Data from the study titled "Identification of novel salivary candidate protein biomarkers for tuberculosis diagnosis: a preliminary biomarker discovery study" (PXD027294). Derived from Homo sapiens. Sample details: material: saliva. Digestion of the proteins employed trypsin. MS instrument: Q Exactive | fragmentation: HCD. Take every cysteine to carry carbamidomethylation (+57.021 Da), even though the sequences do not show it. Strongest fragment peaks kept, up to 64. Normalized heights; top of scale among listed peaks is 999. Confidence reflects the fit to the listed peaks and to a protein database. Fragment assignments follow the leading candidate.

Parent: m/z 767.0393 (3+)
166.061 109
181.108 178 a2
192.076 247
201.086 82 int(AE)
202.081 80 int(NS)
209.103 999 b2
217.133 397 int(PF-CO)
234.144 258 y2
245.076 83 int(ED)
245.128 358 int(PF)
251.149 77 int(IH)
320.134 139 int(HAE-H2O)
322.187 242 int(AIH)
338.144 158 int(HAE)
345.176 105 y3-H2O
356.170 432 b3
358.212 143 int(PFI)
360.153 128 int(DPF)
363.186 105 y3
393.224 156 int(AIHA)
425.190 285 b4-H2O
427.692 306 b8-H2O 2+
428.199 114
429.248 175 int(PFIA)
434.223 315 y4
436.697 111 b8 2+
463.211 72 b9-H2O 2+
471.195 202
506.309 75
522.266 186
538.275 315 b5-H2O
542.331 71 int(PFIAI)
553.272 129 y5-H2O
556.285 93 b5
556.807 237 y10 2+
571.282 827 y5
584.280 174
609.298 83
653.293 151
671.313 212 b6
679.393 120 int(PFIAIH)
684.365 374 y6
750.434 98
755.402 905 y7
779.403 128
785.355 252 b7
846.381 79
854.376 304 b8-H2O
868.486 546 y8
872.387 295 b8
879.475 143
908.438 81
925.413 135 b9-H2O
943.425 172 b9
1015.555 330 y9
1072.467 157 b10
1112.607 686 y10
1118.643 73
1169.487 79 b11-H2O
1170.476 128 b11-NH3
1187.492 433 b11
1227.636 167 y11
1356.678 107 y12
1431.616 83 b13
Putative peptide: AHFSIS(+27.99)NSAEDPFIAIHAESK (prob. 0.75); AHFS(+27.99)ISNSAEDPFIAIHAESK (prob. 0.10)
The doubt is over which residue is modified.